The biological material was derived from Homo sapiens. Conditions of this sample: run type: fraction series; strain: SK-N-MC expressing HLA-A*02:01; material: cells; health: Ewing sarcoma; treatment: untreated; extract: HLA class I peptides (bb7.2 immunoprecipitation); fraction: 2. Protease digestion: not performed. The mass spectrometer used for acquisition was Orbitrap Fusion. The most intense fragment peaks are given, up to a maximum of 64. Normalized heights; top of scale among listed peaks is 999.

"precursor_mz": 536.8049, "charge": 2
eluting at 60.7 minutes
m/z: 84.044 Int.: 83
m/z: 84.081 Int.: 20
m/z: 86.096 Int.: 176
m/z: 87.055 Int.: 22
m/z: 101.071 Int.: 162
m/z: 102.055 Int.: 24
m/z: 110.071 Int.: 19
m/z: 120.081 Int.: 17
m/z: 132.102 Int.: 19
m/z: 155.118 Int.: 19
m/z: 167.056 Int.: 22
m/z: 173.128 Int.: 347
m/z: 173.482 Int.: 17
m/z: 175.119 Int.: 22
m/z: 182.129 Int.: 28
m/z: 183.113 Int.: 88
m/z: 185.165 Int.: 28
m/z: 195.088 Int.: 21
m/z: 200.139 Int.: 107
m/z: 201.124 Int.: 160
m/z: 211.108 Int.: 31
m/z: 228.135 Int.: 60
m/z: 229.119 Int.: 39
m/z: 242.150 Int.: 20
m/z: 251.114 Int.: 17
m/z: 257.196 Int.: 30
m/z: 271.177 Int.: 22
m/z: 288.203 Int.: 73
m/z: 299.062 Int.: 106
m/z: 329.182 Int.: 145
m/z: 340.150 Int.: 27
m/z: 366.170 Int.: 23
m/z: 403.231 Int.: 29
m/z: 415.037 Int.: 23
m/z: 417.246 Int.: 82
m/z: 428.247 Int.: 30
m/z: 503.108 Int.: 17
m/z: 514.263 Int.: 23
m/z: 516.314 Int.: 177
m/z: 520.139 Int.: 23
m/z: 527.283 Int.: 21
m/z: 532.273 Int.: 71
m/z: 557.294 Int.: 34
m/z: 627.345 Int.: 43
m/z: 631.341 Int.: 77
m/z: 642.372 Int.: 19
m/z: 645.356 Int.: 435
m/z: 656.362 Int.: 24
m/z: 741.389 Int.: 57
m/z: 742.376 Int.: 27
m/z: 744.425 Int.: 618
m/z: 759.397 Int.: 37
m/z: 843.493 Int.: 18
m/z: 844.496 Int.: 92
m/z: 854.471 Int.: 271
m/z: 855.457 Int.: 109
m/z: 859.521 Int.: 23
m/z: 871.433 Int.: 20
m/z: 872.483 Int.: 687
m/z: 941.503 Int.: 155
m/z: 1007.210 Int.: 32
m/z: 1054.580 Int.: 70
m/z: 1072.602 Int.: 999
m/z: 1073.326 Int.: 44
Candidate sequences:
* SLQVEVERL 99%
Modifications: none
Theoretical neutral mass: 1071.5924 Da
Cleavages seen: 7 of 8
From protein: Serine/threonine-protein kinase Nek9 (NEK9, Q8TD19)
Species: Homo sapiens
Measured neutral mass: 1071.595 Da
Assigned peaks: y1 = 132.10 | y2 = 288.20 | y3 = 417.25 | y4 = 516.31 | y5 = 645.36 | y6 = 744.43 | y7 = 872.48 | b2 = 201.12 | b3 = 329.18 | b4 = 428.25 | b5 = 557.29 | b6 = 656.36 | b8 = 941.50 | y2-NH3 = 271.18 | y5-H2O = 627.35 | y7-H2O = 854.47 | y7-NH3 = 855.46 | b2-H2O = 183.11 | a2 = 173.13 | parent = 1072.60 | int QV-CO = 200.14 | int VE-H2O = 211.11 | int QV = 228.14 | int VE = 229.12 | int LQ = 242.15 | int EVER = 514.26 | imm E-H2O = 84.04 | imm L/I = 86.10 | imm Q = 101.07 | imm E = 102.06